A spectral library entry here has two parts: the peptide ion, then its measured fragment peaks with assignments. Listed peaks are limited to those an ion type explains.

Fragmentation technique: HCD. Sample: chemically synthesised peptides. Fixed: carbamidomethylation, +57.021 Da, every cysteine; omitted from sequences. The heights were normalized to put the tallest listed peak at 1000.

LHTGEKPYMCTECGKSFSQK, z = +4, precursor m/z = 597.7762
m/z 110.071 (265) (imm. H)
m/z 120.081 (87) (imm. F)
m/z 129.103 (944) (y1-H2O)
m/z 130.087 (152) (y1-NH3)
m/z 133.043 (112) (imm. C(cam))
m/z 136.076 (99) (imm. Y)
m/z 147.113 (354) (y1)
m/z 159.076 (103) (int TG)
m/z 223.156 (204) (a2)
m/z 233.129 (133) (int PY-CO)
m/z 251.150 (1000) (b2)
m/z 258.146 (84) (y2-NH3)
m/z 261.124 (83) (int PY)
m/z 352.198 (104) (b3)
m/z 362.204 (112) (y3)
m/z 471.231 (220) (y8++)
m/z 538.264 (119) (b5)
m/z 569.503 (483) (y19++++)
m/z 569.755 (589) (y19++++ isotope)
m/z 574.921 (165) (y14+++)
m/z 579.270 (129) (y5-NH3)
m/z 586.273 (119) (y10++)
m/z 593.274 (603) (precursor-H2O++++)
m/z 593.523 (714) (precursor-NH3++++)
m/z 679.638 (123) (y17+++)
m/z 713.317 (702) (y18+++)
m/z 731.810 (221) (y12++)
m/z 781.410 (144) (y7)
m/z 813.339 (184) (y13++)
m/z 853.357 (102) (y14-NH3++)
m/z 861.872 (467) (y14++)
m/z 941.443 (158) (y8)
Reliability: 0.99

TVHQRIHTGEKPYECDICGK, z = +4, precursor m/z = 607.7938
m/z 101.071 (92) (imm. Q)
m/z 110.071 (522) (imm. H)
m/z 129.102 (1000) (y1-H2O)
m/z 130.086 (165) (y1-NH3)
m/z 133.043 (170) (imm. C(cam))
m/z 136.076 (213) (imm. Y)
m/z 147.113 (248) (y1)
m/z 173.129 (580) (a2)
m/z 186.124 (131) (y2-H2O)
m/z 187.109 (73) (y2-NH3)
m/z 201.122 (81) (b2)
m/z 204.134 (166) (y2)
m/z 338.183 (116) (b3)
m/z 364.166 (304) (y3)
m/z 466.242 (107) (b4)
m/z 477.245 (101) (y4)
m/z 557.763 (171) (y18++++)
m/z 735.271 (75) (y6-NH3)
m/z 752.307 (142) (y6)
m/z 881.352 (163) (y7)
m/z 1141.470 (203) (y9)
Reliability: 0.99